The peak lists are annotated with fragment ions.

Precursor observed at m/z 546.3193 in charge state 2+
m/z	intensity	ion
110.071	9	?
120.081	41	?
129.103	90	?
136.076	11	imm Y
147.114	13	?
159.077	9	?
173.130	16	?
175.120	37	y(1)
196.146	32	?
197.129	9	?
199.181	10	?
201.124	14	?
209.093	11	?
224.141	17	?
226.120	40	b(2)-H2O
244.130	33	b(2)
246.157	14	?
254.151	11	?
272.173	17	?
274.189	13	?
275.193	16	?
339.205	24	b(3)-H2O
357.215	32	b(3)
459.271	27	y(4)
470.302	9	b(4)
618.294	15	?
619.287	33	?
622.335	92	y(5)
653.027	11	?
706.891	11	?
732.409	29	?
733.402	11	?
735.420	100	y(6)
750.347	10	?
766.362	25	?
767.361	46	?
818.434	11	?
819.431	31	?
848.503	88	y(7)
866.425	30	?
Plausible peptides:
1. DKLIYGNLR (high)
Formula: C49H82N14O14; Monoisotopic mass: 1090.6135 Da; Error: +9.7 ppm; Bonds covered: 5 of 8; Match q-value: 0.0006; Protein: RNA polymerase sigma factor (DEACI_0180, A0A8S0W9U0); Protein's organism: Acididesulfobacillus acetoxydans

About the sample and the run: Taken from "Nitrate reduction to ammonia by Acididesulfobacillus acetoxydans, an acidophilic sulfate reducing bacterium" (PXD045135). organism=Acididesulfobacillus acetoxydans. Recorded for this sample: strain: DSM 29876; material: cells; medium: anoxic basal medium with glycerol and yeast extract; time: mid-exponential phase; treatment: nitrate as electron acceptor (20 mM nitrate). Protease used: trypsin. How were the spectra acquired? On Orbitrap Exploris 480, using HCD.